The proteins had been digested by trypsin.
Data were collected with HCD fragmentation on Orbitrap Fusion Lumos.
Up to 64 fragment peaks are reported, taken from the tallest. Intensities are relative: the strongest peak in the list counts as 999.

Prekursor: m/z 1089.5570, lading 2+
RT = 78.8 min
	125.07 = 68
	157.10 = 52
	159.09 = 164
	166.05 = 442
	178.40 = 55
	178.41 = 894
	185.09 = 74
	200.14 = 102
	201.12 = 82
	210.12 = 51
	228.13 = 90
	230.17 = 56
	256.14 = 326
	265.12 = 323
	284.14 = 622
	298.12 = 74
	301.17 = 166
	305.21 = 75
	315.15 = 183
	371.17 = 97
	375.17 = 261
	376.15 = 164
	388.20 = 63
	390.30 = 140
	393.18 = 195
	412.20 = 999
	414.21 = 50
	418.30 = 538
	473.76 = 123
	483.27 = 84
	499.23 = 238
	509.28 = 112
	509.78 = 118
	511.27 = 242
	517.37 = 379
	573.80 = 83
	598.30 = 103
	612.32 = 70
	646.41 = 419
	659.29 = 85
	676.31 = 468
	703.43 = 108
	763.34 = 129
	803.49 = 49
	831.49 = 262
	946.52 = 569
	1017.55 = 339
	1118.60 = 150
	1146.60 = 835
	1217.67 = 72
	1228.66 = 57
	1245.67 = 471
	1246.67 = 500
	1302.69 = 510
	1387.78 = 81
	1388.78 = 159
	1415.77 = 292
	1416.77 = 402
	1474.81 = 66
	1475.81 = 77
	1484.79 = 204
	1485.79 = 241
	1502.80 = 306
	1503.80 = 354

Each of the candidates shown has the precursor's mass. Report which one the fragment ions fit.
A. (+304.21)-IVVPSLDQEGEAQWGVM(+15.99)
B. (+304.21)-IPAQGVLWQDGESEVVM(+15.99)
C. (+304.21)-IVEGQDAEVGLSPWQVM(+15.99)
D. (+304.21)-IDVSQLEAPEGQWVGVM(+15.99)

C
Ion types: b and y; matched: 4 for A, 3 for B, 17 for C and 3 for D.

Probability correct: 99%
Peak identities: PWQ internal = 412.20, b8 = 1146.60, PW internal = 284.14, b6 = 946.52, b1 = 418.30, b10 = 1302.69, b9 isotope = 1246.67, b9 = 1245.67, y5 = 676.31, y1 = 166.05, b3 = 646.41, b11 isotope = 1416.77, b2 = 517.37, b12 isotope = 1503.80, b7 = 1017.55, PW-CO internal = 256.14, y2 = 265.12, b12 = 1502.80, b11 = 1415.77, b5 = 831.49, y3-H2O = 375.17, PWQV internal = 511.27, b12-H2O isotope = 1485.79, SPWQ internal = 499.23, b12-H2O = 1484.79, y3 = 393.18, WQ internal = 315.15, y3-NH3 = 376.15, Imm-W = 159.09, a8 = 1118.60, a1 = 390.30, y6 = 763.34, b4 = 703.43, QV-CO internal = 200.14, SPW internal = 371.17, QV internal = 228.13, y5-NH3 = 659.29, y2-CH4SO = 201.12, a11 = 1387.78, a12 isotope = 1475.81, intact tag = 305.21, SP internal = 185.09, a9 = 1217.67, y5-CH4SO = 612.32, a12 = 1474.81, VG internal = 157.10, WQV internal = 414.21, a5 = 803.49